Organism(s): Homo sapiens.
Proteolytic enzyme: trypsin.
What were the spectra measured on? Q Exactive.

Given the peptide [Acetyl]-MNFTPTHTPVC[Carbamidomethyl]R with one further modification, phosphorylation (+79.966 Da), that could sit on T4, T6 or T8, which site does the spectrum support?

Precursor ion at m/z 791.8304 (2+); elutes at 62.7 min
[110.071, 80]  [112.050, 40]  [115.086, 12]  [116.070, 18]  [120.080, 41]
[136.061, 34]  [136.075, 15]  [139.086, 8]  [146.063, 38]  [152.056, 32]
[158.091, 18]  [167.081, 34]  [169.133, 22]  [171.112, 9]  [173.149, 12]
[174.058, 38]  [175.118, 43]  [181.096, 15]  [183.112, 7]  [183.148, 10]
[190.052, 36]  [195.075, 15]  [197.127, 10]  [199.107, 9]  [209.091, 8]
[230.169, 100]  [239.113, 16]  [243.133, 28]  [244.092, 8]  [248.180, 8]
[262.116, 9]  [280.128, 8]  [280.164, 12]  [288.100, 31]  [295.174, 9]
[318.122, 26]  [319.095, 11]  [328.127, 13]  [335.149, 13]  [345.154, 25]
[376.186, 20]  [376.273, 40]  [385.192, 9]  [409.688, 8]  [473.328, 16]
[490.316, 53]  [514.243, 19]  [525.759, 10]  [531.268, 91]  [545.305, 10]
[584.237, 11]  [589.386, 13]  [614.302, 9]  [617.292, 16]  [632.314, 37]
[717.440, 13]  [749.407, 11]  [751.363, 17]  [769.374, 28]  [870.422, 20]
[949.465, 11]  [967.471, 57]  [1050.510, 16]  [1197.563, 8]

A fit to y7 at 870.422 and y8 at 967.471 is obtained with T4 and not with T6. The fragment evidence, y5 at 632.314, y6 at 769.374 and y8 at 967.471, agrees with T4 but not with T8. Assigned site T4: [Acetyl]-MNFT[Phospho]PTHTPVC[Carbamidomethyl]R.

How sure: very high, 99%
Fragment annotation:
110.071 Imm-H
120.080 Imm-F
146.063 a1
158.091 y1-17
169.133 int(PV-28)
171.112 int(PT-28)
174.058 b1
175.118 y1
181.096 int(PT-18)
197.127 int(PV)
199.107 int(PT)
239.113 int(TH)
262.116 int(NF)
288.100 b2
318.122 y2-17
335.149 y2
376.186 y6-18^2
385.192 y6^2
514.243 y4-17
525.759 y9-98^2
531.268 y4
614.302 y5-18
632.314 y5
751.363 y6-18
769.374 y6
870.422 y7
949.465 y8-18
967.471 y8
1050.510 y9-98